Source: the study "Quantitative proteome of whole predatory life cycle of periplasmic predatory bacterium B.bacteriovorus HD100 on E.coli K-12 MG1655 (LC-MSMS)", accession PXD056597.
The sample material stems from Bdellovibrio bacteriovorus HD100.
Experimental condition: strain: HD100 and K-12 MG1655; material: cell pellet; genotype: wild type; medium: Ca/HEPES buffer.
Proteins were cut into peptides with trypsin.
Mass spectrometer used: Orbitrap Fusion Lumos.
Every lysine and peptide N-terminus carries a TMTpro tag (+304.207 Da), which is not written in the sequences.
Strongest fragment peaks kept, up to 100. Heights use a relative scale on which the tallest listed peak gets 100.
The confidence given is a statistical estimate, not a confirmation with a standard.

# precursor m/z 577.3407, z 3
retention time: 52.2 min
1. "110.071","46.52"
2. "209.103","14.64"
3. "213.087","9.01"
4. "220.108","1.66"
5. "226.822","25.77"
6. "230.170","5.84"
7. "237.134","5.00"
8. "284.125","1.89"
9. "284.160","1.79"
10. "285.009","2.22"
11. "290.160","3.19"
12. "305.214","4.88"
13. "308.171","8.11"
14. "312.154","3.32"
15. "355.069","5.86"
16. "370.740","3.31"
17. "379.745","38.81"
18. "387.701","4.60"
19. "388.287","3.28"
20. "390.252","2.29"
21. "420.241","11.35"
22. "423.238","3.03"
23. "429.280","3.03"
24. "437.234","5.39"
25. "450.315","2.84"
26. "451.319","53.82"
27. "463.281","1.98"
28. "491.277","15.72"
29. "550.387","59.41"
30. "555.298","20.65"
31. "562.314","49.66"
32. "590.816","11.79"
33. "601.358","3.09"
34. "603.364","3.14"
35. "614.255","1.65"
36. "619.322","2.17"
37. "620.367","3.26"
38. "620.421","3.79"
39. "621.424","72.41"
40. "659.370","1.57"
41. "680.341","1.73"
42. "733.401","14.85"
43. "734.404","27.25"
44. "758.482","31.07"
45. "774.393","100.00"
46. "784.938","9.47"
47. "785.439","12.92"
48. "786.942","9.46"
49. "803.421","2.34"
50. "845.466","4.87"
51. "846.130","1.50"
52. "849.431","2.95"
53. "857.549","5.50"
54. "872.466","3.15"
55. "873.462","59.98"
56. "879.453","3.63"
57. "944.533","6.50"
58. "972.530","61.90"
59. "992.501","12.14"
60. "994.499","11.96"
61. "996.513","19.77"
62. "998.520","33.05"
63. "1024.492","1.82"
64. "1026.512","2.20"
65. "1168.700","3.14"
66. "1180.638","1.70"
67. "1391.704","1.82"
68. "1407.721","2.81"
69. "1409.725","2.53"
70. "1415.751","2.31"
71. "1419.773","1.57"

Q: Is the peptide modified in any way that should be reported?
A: No reportable modification.

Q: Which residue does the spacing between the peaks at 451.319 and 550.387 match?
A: The distance between the peaks is 99.068, which fits the residue mass of valine (V), 99.068.

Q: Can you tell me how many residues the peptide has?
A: 11 residues.

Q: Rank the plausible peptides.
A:
#1 GEAPDVVHAVK - confident, 99%

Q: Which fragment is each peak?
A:
  110.071 imm(H)
  209.103 internal-HA
  213.087 internal-PD
  237.134 internal-VH
  284.125 internal-APD
  305.214 whole tag
  308.171 internal-VHA
  312.154 internal-PDV
  379.745 y4^2
  429.280 y5^2
  451.319 y1
  463.281 a2
  491.277 b2
  550.387 y2
  555.298 b8^2
  562.314 b3
  590.816 b9^2
  619.322 internal-PDVVHA
  620.367 y9^2
  621.424 y3
  659.370 b4
  758.482 y4
  774.393 b5
  845.466 a6
  857.549 y5
  873.462 b6
  944.533 a7
  972.530 b7
  1168.700 y8

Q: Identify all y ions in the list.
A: y1, y2, y3, y4, y5, y8 and y9.

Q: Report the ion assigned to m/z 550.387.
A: What appears at m/z 550.387 is y2, namely the last 2 residues (VK), charge 1+.